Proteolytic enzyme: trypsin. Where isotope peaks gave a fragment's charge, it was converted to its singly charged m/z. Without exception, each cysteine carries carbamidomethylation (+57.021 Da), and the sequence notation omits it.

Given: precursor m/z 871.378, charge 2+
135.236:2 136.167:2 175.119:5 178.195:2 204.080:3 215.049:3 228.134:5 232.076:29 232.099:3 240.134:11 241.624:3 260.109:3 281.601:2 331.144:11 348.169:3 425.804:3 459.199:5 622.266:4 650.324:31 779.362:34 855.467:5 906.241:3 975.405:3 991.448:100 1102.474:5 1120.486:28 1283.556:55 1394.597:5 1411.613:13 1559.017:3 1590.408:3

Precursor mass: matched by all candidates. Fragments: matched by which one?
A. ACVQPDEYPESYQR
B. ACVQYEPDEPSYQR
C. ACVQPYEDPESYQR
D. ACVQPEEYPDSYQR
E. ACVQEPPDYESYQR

Candidate B: ACVQYEPDEPSYQR.

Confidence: 99%
Assigned peaks: 175.119 (y1); 204.080 (a2); 228.134 (internal-VQ); 232.076 (b2); 260.109 (internal-CV); 331.144 (b3); 459.199 (b4); 622.266 (b5); 650.324 (y5); 779.362 (y6); 991.448 (y8); 1102.474 (y9-18); 1120.486 (y9); 1283.556 (y10); 1394.597 (y11-17); 1411.613 (y11)